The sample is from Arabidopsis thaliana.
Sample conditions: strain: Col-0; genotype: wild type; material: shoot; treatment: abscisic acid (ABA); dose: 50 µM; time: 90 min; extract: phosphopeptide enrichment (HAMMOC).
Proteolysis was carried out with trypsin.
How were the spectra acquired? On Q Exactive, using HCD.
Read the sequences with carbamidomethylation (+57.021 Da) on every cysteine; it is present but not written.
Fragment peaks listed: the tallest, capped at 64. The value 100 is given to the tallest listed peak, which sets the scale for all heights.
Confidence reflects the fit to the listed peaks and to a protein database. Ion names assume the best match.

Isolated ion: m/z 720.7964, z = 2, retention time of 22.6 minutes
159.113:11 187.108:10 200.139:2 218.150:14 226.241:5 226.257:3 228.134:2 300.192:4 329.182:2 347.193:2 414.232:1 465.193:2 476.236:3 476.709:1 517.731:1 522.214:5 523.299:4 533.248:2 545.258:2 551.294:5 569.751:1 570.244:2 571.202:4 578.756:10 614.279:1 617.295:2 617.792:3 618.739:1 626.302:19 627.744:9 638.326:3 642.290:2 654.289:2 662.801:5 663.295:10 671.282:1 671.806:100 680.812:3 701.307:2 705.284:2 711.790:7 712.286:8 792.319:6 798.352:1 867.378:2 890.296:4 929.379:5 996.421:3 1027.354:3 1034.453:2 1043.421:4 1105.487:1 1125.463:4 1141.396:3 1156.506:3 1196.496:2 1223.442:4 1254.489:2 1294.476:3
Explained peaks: 218.150 [y2+ +AK]; 347.193 [y3+ +E]; 476.236 [y4+ +E]; 890.296 [y7+ +SCS[Phospho]]; 1027.354 [y8+ +H]; 1141.396 [y9+ +N]; 571.202 [y9++]; 1254.489 [y10+ +L]; 627.744 [y10++]; 187.108 [b2+ +SV]; 300.192 [b3+ +L]; 414.232 [b4+ +N]; 551.294 [b5+ +H]; 638.326 [b6+ +S]; 798.352 [b7+ +C]; 1223.442 [b10+ +S[Phospho]EE]; 1294.476 [b11+ +A]; 200.139 [y2-H2O+]; 329.182 [y3-H2O+]; 545.258 [y5-H3PO4+]; 705.284 [y6-H3PO4+]; 792.319 [y7-H3PO4+]; 929.379 [y8-H3PO4+]; 465.193 [y8-H3PO4++]; 1043.421 [y9-H3PO4+]; 522.214 [y9-H3PO4++]; 1156.506 [y10-H3PO4+]; 578.756 [y10-H3PO4++]; 618.739 [y10-H2O++]; 867.378 [b8-H3PO4+]; 996.421 [b9-H3PO4+]; 1125.463 [b10-H3PO4+]; 1196.496 [b11-H3PO4+]; 159.113 [a2+]; 523.299 [a5+]; 671.806 [precursor-H3PO4++]; 711.790 [precursor-H2O++]; 712.286 [precursor-NH3++]; 228.134 [int LN]
Putative peptide: SVLNHSCS[Phospho]EEAK
Reliability: confident, 99%
PTMs: phosphorylation on S8
Theoretical neutral mass: 1439.5752 Da
Intensity explained: 79%
Bond coverage: 10 of 11
Precursor neutral mass: 1439.578 Da